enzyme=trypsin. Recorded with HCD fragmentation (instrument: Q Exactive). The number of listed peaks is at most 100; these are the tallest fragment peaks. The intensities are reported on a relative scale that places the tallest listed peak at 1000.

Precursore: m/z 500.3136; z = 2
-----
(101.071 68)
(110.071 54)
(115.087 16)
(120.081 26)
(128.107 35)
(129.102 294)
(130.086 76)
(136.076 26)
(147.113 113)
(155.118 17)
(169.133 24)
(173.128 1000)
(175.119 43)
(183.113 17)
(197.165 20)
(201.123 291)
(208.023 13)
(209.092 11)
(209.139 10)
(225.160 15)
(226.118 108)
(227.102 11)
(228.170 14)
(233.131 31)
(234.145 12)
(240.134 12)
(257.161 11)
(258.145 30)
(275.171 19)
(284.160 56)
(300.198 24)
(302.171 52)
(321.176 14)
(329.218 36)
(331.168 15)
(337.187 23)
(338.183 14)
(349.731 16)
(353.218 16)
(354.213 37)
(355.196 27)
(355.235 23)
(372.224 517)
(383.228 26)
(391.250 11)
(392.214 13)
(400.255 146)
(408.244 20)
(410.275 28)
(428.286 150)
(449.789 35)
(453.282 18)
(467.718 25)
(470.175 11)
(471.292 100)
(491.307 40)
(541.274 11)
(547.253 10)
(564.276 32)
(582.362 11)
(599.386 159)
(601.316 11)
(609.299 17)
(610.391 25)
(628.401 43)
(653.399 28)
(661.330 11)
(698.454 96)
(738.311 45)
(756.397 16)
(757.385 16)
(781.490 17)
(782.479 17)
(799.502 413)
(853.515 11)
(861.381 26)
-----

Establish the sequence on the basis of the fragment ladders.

The precursor, m/z 500.3136 with charge state 2+, has neutral mass 998.613 Da.

Beginning at water plus a proton (19.018), read the y ions from the C-terminus:
y1 147.113: +128.095 = K
y2 275.171: +128.058 = Q
y3 372.224: +97.053 = P
y4 471.292: +99.068 = V
y5 599.386: +128.094 = K
y6 698.454: +99.068 = V
y7 799.502: +101.048 = T
Mass difference, last y ion to MH+: 200.12 = a gap consistent with L/I + S, or T + V

We read the b series from the N-terminus, starting from a proton (1.007):
b2 201.123: +200.116 = a gap consistent with L/I + S, or T + V
b3 302.171: +101.048 = T
b? 628.401: +326.230 = a gap of unknown composition
b? 853.515: +225.114 = a gap consistent with P + Q
Going from the last b ion to the whole peptide (MH+ minus water): 128.09 = K

The steps fix [gap 200.116]TVKVPQK, where a mass stands for residues that they leave open.

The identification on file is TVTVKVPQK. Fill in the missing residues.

The gap of 200.116 is TV, calculated 200.116.
Calculated mass 998.612 Da; observed 998.613 Da.

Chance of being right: 99%
Fragment ions:
m/z 147.113: y1
m/z 275.171: y2
m/z 372.224: y3
m/z 471.292: y4
m/z 599.386: y5
m/z 300.198: y5^2+
m/z 698.454: y6
m/z 349.731: y6^2+
m/z 799.502: y7
m/z 400.255: y7^2+
m/z 449.789: y8^2+
m/z 201.123: b2
m/z 302.171: b3
m/z 628.401: b6
m/z 853.515: b8
m/z 129.102: y1-H2O
m/z 130.086: y1-NH3
m/z 257.161: y2-H2O
m/z 258.145: y2-NH3
m/z 354.213: y3-H2O
m/z 355.196: y3-NH3
m/z 453.282: y4-H2O
m/z 582.362: y5-NH3
m/z 781.490: y7-H2O
m/z 782.479: y7-NH3
m/z 391.250: y7-H2O^2+
m/z 183.113: b2-H2O
m/z 284.160: b3-H2O
m/z 383.228: b4-H2O
m/z 610.391: b6-H2O
m/z 173.128: a2
m/z 491.307: parent-H2O^2+
m/z 226.118: internal PQ
m/z 228.170: internal VK
m/z 329.218: internal TVK
m/z 428.286: internal VTVK
m/z 101.071: imm Q